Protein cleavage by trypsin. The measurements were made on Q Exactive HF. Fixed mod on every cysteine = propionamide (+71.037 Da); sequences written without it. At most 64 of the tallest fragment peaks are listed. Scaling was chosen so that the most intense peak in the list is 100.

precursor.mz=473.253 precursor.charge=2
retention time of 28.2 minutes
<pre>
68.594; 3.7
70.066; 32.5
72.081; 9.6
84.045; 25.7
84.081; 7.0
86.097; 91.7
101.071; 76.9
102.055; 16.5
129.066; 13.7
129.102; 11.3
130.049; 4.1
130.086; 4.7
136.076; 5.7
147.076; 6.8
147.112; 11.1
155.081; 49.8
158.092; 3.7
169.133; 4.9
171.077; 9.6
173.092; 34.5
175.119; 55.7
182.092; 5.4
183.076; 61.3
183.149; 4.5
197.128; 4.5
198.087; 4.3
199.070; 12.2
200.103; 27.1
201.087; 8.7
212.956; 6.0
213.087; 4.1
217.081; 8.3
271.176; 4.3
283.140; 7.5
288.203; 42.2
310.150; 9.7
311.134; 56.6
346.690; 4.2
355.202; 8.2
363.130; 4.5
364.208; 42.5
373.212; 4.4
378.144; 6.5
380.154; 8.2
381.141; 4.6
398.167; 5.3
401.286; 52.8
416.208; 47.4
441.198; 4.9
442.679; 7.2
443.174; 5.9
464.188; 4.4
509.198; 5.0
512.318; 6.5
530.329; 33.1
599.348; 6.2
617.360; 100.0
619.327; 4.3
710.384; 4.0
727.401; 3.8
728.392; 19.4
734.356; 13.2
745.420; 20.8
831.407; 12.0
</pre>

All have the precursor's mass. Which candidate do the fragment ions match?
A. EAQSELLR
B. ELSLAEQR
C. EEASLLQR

Answer: A

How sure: confident, 99%
Assignments:
ion	m/z
imm E-H2O	84.045
imm L/I	86.097
imm Q	101.071
a1	102.055
y1-NH3	158.092
a2	173.092
y1	175.119
b2-H2O	183.076
SE-H2O internal	199.070
AQ internal	200.103
b2	201.087
SE internal	217.081
y2-NH3	271.176
y2	288.203
b3-H2O	311.134
y6-H2O++	364.208
y6++	373.212
b4-H2O	398.167
y3	401.286
y4-H2O	512.318
y4	530.329
y5-H2O	599.348
y5	617.360
y6-H2O	727.401
y6-NH3	728.392
y6	745.420